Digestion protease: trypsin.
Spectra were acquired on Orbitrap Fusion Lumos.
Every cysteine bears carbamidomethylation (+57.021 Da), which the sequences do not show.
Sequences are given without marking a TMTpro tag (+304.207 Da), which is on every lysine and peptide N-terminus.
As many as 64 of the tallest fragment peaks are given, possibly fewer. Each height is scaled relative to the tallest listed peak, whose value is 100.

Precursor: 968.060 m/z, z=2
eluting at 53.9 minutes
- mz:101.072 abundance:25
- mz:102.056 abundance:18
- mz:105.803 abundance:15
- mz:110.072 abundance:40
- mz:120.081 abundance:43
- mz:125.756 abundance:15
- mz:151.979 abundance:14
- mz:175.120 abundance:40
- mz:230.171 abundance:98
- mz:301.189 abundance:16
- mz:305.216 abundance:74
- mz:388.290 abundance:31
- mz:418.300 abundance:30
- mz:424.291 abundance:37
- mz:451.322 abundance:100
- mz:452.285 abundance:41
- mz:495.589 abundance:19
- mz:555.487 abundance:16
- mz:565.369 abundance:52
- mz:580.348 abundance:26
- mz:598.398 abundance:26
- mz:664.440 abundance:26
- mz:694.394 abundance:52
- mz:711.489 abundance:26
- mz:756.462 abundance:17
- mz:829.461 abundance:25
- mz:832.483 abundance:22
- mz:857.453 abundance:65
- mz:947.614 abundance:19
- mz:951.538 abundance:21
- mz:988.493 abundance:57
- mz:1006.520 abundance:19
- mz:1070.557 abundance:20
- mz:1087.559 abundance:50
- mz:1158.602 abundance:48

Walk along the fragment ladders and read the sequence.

Precursor m/z 968.060 at 2+ works out to 1934.105 Da neutral mass.

y series (read from the C-terminus; start 19.018, water plus a proton):
y1 451.322: +432.304 = K(+304.21)
y2 565.369: +114.047 = N
y3 664.440: +99.071 = V
y(n) 947.614: +283.174 = a gap, not read here
From the final y ion to the full peptide (MH+): 987.50 = a gap, not read here

b series from the N-terminal end, starting value H+ (1.007):
b1 452.285: +451.278 = F with the terminal +304.21
b2 580.348: +128.063 = Q
b3 694.394: +114.046 = N
b4 857.453: +163.059 = Y
b5 988.493: +131.040 = M
b6 1087.559: +99.066 = V
b7 1158.602: +71.043 = A

From b 1158.602, y 664.440 and the neutral mass: 113.08 = L/I

The matched peptide is FQNYMVALVNK, calculated mass 1934.094 Da. The mass differences alone cannot distinguish L from I.

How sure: secure, 99%
Ion assignments: {"imm. Q": 101.072, "imm. F": 120.081, "whole tag": 305.216, "a1": 424.291, "y1": 451.322, "b1": 452.285, "y2": 565.369, "b2": 580.348, "y3": 664.440, "b3": 694.394, "a4": 829.461, "b4": 857.453, "y6": 947.614, "b5": 988.493, "b6-NH3": 1070.557, "b6": 1087.559, "b7": 1158.602}